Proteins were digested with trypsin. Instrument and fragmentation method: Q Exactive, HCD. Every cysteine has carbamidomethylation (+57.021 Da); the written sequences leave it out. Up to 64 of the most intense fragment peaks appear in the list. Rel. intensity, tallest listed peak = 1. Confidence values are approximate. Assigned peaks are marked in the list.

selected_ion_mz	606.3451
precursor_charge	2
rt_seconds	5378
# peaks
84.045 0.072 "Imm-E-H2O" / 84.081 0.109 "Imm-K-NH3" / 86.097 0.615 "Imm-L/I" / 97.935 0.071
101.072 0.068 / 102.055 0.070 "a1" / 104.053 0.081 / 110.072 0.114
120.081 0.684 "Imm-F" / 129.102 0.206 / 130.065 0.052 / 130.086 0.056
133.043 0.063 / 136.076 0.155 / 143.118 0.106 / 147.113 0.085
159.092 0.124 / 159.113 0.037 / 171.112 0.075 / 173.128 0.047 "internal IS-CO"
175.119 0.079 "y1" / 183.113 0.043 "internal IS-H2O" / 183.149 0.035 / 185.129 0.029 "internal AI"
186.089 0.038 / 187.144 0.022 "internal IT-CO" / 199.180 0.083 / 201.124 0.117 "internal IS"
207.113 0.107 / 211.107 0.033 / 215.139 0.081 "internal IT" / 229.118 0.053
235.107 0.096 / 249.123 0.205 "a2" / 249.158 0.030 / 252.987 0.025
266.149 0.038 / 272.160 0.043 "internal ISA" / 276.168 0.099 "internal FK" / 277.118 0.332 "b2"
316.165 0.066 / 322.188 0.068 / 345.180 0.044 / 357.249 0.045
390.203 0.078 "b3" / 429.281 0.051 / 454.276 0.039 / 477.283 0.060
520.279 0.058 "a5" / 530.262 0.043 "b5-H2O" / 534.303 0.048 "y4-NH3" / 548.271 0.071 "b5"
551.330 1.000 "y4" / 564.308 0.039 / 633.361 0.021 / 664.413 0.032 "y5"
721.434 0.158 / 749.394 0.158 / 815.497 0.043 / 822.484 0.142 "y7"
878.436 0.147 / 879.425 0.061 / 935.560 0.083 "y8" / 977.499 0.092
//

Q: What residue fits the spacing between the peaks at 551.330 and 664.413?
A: The interval measures 113.083 and matches leucine or isoleucine (L/I), residue mass 113.084.

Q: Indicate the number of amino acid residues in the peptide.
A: 10 residues in total.

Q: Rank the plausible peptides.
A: EFISAITFKR
Confidence in the match: fairly high
Other possibilities: none found

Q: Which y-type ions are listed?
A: y1, y4, y5, y7 and y8.

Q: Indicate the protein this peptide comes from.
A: C2H2-type domain-containing protein (NEMVEDRAFT_v1g21003, A7S2E0), residues 299 to 308.

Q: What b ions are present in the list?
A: b2, b3 and b5.

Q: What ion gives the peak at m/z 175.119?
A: The peak at m/z 175.119 is y1: the last residue (R), charge 1+.